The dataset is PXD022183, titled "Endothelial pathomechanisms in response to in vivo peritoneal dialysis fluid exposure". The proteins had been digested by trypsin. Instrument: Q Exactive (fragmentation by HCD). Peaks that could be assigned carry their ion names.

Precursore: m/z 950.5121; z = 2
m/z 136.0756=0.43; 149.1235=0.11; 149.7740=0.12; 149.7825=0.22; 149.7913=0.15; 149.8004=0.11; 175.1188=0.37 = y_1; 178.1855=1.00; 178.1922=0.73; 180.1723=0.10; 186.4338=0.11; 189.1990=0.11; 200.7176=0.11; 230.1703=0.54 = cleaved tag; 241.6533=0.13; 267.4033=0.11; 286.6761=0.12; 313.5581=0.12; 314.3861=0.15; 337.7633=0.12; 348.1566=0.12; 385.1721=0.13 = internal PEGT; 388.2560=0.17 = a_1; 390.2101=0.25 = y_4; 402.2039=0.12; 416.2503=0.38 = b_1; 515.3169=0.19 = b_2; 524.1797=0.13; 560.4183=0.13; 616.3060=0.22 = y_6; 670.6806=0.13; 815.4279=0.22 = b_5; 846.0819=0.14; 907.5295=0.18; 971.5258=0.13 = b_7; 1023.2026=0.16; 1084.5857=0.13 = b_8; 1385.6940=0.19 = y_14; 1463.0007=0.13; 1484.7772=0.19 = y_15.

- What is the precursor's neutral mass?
  1899.010 Da, calculated as (m/z − 1.00728) × 2.

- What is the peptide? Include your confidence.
  [TMT6plex]-WVEGNGVLSLPEGTGR (99%)

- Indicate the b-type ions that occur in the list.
  b1, b2, b5, b7 and b8.